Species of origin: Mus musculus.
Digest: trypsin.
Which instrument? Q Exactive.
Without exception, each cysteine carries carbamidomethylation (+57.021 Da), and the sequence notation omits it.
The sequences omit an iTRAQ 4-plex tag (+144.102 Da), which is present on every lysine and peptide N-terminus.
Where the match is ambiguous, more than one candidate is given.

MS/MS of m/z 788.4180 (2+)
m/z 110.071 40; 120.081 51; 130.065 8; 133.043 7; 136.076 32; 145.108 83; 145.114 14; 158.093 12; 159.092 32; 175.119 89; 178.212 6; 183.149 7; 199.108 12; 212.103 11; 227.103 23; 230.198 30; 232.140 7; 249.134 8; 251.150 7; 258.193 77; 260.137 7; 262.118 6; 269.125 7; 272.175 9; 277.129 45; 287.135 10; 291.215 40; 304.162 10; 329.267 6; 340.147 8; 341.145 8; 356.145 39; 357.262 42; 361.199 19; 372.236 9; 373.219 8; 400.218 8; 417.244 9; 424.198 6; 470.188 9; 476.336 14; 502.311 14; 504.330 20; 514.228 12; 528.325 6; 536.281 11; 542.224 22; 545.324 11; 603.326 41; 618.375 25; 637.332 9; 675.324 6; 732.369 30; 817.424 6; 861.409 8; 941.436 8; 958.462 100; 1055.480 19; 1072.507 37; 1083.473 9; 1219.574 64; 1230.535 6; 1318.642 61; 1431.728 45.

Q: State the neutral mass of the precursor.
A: The neutral mass is 1574.821 Da, from (m/z − 1.00728) × 2.

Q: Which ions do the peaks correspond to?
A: 958.46 = y7; 175.12 = y1; 145.11 = whole tag; 258.19 = b1; 1219.57 = y9; 1318.64 = y10; 120.08 = imm. F; 357.26 = b2; 603.33 = y4; 356.15 = int(PEE); 1072.51 = y8; 159.09 = imm. W; 732.37 = y5; 230.20 = a1; 618.38 = b4; 227.10 = int(PE); 542.22 = int(PEEW); 504.33 = b3; 1055.48 = y8-NH3; 476.34 = a3; 199.11 = int(PE-CO); 158.09 = y1-NH3; 212.10 = int(NP); 304.16 = y2; 287.14 = y2-NH3; 470.19 = int(NPEE); 417.24 = y3; 941.44 = y7-NH3; 400.22 = y3-NH3; 861.41 = y6; 341.15 = int(NPE); 329.27 = a2; 262.12 = int(FN)

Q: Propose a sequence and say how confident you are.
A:
#1 IVFNPEEWIER (confident, 99%)

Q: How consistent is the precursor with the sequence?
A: That is an error of 0.0 ppm, since the calculated m/z is 788.4180.

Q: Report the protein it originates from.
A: Protein O-mannosyl-transferase TMEM260 (Tmem260, Q8BMD6), residues 548 to 558.

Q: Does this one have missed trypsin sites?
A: None present.